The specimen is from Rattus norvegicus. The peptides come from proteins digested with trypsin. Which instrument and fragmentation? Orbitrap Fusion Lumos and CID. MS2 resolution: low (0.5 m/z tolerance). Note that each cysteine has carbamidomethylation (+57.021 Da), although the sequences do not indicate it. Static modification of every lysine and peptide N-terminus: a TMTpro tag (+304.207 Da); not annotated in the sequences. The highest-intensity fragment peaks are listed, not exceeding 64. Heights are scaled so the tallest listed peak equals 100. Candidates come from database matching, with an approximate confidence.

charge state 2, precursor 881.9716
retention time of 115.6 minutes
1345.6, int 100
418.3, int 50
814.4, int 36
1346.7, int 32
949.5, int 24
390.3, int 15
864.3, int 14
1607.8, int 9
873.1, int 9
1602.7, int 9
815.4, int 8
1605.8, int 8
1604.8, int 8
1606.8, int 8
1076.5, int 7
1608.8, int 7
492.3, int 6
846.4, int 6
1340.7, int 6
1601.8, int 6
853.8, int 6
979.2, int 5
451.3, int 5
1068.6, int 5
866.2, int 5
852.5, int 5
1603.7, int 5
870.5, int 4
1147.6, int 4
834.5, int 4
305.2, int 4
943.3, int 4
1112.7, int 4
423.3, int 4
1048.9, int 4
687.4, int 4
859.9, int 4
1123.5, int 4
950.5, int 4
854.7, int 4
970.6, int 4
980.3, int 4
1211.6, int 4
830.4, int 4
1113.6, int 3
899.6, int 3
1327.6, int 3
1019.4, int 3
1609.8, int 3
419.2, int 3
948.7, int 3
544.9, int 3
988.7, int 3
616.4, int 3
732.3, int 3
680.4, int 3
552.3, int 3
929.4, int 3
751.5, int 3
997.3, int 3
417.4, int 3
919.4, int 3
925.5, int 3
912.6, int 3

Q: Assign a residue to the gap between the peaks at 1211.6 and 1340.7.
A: Observed 129.1, residue mass 129.0, matched to glutamate (E).

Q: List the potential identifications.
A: LPTAFDYVEFTR, very strong, 99%

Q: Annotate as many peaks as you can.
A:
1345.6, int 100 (y11)
418.3, int 50 (b1)
814.4, int 36 (y6)
1346.7, int 32 (y11 M+1)
949.5, int 24 (b6)
390.3, int 15 (a1)
864.3, int 14 (unknown)
1607.8, int 9 (unknown)
873.1, int 9 (precursor-H2O²⁺)
1602.7, int 9 (unknown)
815.4, int 8 (y6 M+1)
1605.8, int 8 (unknown)
1604.8, int 8 (unknown)
1606.8, int 8 (unknown)
1076.5, int 7 (y8)
1608.8, int 7 (unknown)
492.3, int 6 (unknown)
846.4, int 6 (unknown)
1340.7, int 6 (b9)
1601.8, int 6 (unknown)
853.8, int 6 (unknown)
979.2, int 5 (unknown)
451.3, int 5 (unknown)
1068.6, int 5 (unknown)
866.2, int 5 (unknown)
852.5, int 5 (unknown)
1603.7, int 5 (unknown)
870.5, int 4 (unknown)
1147.6, int 4 (y9)
834.5, int 4 (b5)
305.2, int 4 (unknown)
943.3, int 4 (unknown)
1112.7, int 4 (b7)
423.3, int 4 (y3)
1048.9, int 4 (unknown)
687.4, int 4 (b4)
859.9, int 4 (unknown)
1123.5, int 4 (unknown)
950.5, int 4 (b6 M+1)
854.7, int 4 (unknown)
970.6, int 4 (unknown)
980.3, int 4 (unknown)
1211.6, int 4 (b8)
830.4, int 4 (unknown)
1113.6, int 3 (b7 M+1)
899.6, int 3 (unknown)
1327.6, int 3 (y11-H2O)
1019.4, int 3 (unknown)
1609.8, int 3 (unknown)
419.2, int 3 (b1 M+1)
948.7, int 3 (unknown)
544.9, int 3 (unknown)
988.7, int 3 (unknown)
616.4, int 3 (b3)
732.3, int 3 (unknown)
680.4, int 3 (unknown)
552.3, int 3 (y4)
929.4, int 3 (y7)
751.5, int 3 (unknown)
997.3, int 3 (unknown)
417.4, int 3 (unknown)
919.4, int 3 (unknown)
925.5, int 3 (unknown)
912.6, int 3 (unknown)

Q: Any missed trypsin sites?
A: No missed sites.